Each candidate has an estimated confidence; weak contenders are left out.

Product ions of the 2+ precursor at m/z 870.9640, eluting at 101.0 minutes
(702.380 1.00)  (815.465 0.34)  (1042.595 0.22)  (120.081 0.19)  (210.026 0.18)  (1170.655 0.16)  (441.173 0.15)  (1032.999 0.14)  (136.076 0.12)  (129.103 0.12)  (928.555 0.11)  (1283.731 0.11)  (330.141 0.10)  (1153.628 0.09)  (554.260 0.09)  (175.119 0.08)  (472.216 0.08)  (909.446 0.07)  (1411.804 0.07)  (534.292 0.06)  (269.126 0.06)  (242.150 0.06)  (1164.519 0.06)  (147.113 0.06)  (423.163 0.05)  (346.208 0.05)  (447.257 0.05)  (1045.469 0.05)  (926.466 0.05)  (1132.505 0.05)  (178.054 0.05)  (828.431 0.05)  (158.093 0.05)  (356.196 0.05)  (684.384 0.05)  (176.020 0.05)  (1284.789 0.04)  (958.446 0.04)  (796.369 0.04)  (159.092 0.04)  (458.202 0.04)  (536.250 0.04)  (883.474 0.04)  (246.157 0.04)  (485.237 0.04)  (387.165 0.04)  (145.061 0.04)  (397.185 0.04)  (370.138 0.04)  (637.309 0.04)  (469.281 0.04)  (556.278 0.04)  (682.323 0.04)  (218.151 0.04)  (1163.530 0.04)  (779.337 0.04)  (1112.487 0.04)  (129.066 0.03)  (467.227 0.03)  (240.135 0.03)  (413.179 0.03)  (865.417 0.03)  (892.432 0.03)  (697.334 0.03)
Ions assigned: y8 = 702.380, y9 = 815.465, y11 = 1042.595, y12 = 1170.655, b5-NH3 = 441.173, y1-H2O = 129.103, y10 = 928.555, y13 = 1283.731, b3 = 330.141, y12-NH3 = 1153.628, b6-NH3 = 554.260, b9-NH3 = 909.446, y15 = 1411.804, y6 = 534.292, internal LQ = 242.150, y1 = 147.113, y4 = 346.208, y5 = 447.257, b9 = 926.466, internal LQN = 356.196, b8-NH3 = 796.369, b5 = 458.202, internal PASTGA = 485.237, b4 = 387.165, a2 = 145.061, b4-NH3 = 370.138, internal LQNI = 469.281, b7-NH3 = 682.323, y2 = 218.151, internal GA = 129.066
Ranking:
* DGR[+0.9840]GALQNIIPASTGAAK (high)
Mods: citrullination on R3
Chemical formula: C73H125N23O26
Monoisotopic mass: 1739.9166 Da
Mass error: -1.8 ppm
Bond coverage: 13 of 17
From protein: Glyceraldehyde-3-phosphate dehydrogenase (GAPDH, P04406)
Location: 198-215
Precursor neutral mass: 1739.913 Da
Stretches of unproven order: D1-R3, P11-A12, G15-A16

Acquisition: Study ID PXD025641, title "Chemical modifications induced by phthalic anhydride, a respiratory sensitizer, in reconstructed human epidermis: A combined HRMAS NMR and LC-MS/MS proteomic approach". Derived from Homo sapiens. Conditions of this sample: material: reconstructed human epidermis. The peptides result from digestion with trypsin. Tandem mass spectra were obtained on Q Exactive HF.